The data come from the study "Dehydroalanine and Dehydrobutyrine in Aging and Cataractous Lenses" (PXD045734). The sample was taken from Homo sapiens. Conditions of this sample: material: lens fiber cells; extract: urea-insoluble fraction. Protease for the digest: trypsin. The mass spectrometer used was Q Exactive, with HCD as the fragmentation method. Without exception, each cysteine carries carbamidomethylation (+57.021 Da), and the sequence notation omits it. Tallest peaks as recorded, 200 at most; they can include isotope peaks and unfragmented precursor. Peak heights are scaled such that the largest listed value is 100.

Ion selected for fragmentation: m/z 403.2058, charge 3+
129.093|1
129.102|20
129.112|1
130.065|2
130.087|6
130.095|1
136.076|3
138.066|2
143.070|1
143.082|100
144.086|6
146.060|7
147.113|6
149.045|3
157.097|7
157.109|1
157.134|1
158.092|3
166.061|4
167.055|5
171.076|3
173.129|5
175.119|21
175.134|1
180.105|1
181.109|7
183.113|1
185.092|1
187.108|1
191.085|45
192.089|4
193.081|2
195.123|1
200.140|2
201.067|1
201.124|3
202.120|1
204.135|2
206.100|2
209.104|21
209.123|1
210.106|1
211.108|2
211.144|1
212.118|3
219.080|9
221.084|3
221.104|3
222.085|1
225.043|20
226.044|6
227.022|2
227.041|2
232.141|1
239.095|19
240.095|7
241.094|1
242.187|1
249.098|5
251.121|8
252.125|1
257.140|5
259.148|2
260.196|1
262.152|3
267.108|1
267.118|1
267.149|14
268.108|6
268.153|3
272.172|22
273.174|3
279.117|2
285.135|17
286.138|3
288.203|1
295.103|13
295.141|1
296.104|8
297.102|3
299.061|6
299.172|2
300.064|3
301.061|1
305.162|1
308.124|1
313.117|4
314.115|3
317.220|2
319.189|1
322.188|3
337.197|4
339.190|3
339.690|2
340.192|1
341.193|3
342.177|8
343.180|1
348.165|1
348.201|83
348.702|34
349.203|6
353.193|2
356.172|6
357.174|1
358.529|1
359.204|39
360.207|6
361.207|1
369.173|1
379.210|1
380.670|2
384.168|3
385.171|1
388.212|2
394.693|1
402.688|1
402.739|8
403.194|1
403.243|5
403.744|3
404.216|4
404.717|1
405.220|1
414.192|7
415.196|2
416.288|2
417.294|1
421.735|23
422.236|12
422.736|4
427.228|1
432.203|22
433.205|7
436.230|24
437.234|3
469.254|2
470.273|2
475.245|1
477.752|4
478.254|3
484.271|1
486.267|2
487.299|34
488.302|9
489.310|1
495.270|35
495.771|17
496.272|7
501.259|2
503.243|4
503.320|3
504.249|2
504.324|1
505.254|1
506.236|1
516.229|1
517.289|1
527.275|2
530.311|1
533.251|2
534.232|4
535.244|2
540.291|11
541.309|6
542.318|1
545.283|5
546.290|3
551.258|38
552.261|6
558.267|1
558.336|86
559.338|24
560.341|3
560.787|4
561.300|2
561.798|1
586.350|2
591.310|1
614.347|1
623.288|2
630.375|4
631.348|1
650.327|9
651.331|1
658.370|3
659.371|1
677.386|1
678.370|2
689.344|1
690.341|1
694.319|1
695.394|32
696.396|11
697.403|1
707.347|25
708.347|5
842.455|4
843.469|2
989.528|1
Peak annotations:
ion	m/z
y1 +R	175.119
y2 +S	262.152
y3 +P	359.204
y3^2	180.105
y4 +K	487.299
y5 +A	558.336
y6 +H	695.394
y6^2	348.201
y7 +F	842.455
y7^2	421.735
y8 +F	989.528
y8^2	495.270
y9^2 +M	560.787
b2 +SM	219.080
y1-H2O	157.109
y1-NH3	158.092
y3-H2O	341.193
y3-NH3	342.177
y4-NH3	470.273
y5-NH3	541.309
y6-H2O	677.386
y6-NH3	678.370
y8-H2O^2	486.267
b2-H2O	201.067
a2	191.085
int PS-CO	157.097
int HA-CO	181.109
int PS	185.092
int AK	200.140
int HA	209.104
int MF-CO	251.121
int FH-CO	257.140
int MF	279.117
int FH	285.135
int HAK	337.197
int FHA	356.172
int FFH	432.203
int FFHA	503.243
imm. R	129.112
a2+i	192.089
int HA+i	210.106
int MF-CO+i	252.125
int FH+i	286.138
y3-NH3+i	343.180
y6^2+i	348.702
y6^2+2i	349.203
int FHA+i	357.174
y3+i	360.207
y3+2i	361.207
y7^2+i	422.236
y7^2+2i	422.736
int FFH+i	433.205
y4+i	488.302
y8^2+i	495.771
y8^2+2i	496.272
int FFHA+i	504.249
int FFHA+2i	505.254
y5-NH3+i	542.318
y5+i	559.338
y5+2i	560.341
y6+i	696.396
y6+2i	697.403
Best candidate: SMFFHAKPSR [99%]
PTMs: none; Formula: C55H82N16O13S; Bond coverage: 9 of 9; Observed mass: 1206.596 Da